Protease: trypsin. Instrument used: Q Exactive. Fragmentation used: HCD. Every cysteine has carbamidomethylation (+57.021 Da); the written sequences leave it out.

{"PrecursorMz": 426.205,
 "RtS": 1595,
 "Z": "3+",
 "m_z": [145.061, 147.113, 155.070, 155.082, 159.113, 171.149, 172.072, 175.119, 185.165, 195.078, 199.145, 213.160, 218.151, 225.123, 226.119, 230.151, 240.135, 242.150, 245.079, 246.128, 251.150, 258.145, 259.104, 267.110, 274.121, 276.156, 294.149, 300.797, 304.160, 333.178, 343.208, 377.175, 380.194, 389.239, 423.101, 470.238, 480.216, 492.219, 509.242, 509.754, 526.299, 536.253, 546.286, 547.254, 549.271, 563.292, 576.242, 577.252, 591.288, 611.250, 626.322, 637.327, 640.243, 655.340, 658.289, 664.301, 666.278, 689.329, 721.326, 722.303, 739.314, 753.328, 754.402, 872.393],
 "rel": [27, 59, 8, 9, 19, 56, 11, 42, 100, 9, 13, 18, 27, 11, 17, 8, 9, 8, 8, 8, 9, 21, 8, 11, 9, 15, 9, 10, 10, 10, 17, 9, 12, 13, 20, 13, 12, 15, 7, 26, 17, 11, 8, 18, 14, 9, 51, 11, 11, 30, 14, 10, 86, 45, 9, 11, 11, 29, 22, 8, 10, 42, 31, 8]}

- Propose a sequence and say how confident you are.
  * SGNPTRN[Deamidated]CLEK	98%

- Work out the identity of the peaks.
  147.113 is y(1), 276.156 is y(2), 389.239 is y(3), 549.271 is y(4), 664.301 is y(5), 509.754 is y(8)²⁺, 145.061 is b(2), 259.104 is b(3), 258.145 is y(2)-H2O, 492.219 is b(9)-H2O²⁺

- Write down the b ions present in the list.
  b2 and b3.